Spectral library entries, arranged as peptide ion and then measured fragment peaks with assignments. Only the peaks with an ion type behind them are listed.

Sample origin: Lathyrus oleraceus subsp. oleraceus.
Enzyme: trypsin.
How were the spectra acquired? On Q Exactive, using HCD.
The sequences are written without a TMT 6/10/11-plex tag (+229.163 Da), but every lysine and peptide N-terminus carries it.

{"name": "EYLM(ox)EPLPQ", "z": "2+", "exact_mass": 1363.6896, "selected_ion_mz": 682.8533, "m_z": [136.076, 147.076, 226.119, 227.103, 230.170, 244.129, 259.074, 277.085, 331.218, 359.213, 494.281, 522.276, 607.366, 635.360, 718.396, 782.396, 847.439, 883.441, 911.438, 944.495], "intensity": [2.2, 42.7, 1.7, 11.8, 19.5, 100.0, 1.7, 2.0, 7.8, 25.0, 14.4, 33.3, 10.5, 33.6, 17.3, 6.4, 15.2, 2.7, 7.6, 8.3], "ion": ["Y immonium", "y1", "y2-H2O", "y2-NH3", "tag ion", "y2", "internal M(ox)E-H2O", "internal M(ox)E", "a1", "b1", "a2", "b2", "a3", "b3", "b4-CH4SO", "b4", "b5-CH4SO", "a5", "b5", "b6-CH4SO"]}
Posterior probability: 99%